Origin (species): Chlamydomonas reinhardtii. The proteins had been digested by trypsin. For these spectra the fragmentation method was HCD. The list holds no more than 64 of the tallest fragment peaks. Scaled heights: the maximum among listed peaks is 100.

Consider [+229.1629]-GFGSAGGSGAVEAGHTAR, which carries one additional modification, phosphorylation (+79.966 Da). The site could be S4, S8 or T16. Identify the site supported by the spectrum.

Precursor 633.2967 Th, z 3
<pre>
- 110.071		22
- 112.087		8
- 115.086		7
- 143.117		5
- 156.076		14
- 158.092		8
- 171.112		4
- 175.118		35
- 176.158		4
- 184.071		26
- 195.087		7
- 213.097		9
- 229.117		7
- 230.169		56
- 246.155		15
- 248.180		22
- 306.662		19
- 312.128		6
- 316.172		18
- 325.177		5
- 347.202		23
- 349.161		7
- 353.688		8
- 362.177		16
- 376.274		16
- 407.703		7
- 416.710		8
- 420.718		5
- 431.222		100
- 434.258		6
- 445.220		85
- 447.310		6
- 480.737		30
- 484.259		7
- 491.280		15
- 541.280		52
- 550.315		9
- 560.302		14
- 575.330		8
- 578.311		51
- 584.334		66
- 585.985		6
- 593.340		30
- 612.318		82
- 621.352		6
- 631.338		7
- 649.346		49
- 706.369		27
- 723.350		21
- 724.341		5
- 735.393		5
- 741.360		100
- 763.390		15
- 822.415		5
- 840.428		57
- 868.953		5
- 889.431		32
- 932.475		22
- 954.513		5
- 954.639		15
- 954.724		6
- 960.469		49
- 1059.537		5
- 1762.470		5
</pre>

Putting the modification on S8 matches b4 at 578.311, b5 at 649.346 and b6 at 706.369; putting it on S4 does not. Evidence: y6 at 612.318, y7 at 741.360 and y8 at 840.428. Fits S8. Does not fit T16. site: S8 | peptide: [+229.1629]-GFGSAGGS[+79.9663]GAVEAGHTAR.

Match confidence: 99%
Annotation: 110.071: immonium H, 112.087: immonium R-NH3, 143.117: internal AV-CO, 158.092: y1-NH3, 171.112: internal AV, 175.118: y1, 195.087: internal GH, 229.117: internal VE, 230.169: tag ion, 246.155: y2, 306.662: y6^2, 347.202: y3, 362.177: y7-H2O^2, 420.718: y8^2, 434.258: b2, 484.259: y4, 491.280: b3, 541.280: y5, 550.315: a4, 560.302: b4-H2O, 578.311: b4, 612.318: y6, 621.352: a5, 631.338: b5-H2O, 649.346: b5, 706.369: b6, 723.350: y7-H2O, 735.393: a7, 741.360: y7, 763.390: b7, 822.415: y8-H2O, 840.428: y8, 889.431: b9-H3PO4, 960.469: b10-H3PO4, 1059.537: b11-H3PO4